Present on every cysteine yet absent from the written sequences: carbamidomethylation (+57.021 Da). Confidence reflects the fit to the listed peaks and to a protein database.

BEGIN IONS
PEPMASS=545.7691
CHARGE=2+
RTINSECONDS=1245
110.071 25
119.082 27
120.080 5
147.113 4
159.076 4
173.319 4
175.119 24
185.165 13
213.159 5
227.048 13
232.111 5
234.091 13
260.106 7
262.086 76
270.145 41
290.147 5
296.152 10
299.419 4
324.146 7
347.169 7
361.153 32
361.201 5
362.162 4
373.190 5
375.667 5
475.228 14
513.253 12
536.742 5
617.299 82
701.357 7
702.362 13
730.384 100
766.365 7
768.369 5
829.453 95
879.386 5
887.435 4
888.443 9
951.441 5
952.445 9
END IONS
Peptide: TCVLAAQGDR
Estimated confidence: high, 99%
Chemical formula: C43H75N15O16S
Calculated mass: 1089.5237 Da
Explained intensity: 67%
Cleavages seen: 7 of 9
Observed mass: 1089.524 Da
Marked peaks: {"y1": 175.12, "y2": 290.15, "y3": 347.17, "y4": 475.23, "y6": 617.30, "y7": 730.38, "y8": 829.45, "b2": 262.09, "b3": 361.15, "a2": 234.09, "internal-VL-28": 185.17, "internal-VL": 213.16, "internal-CV-28": 232.11, "internal-CV": 260.11, "internal-CVL": 373.19}

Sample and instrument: The sample: run type: standard. Ion dissociation was performed by HCD. Source: synthetic peptides.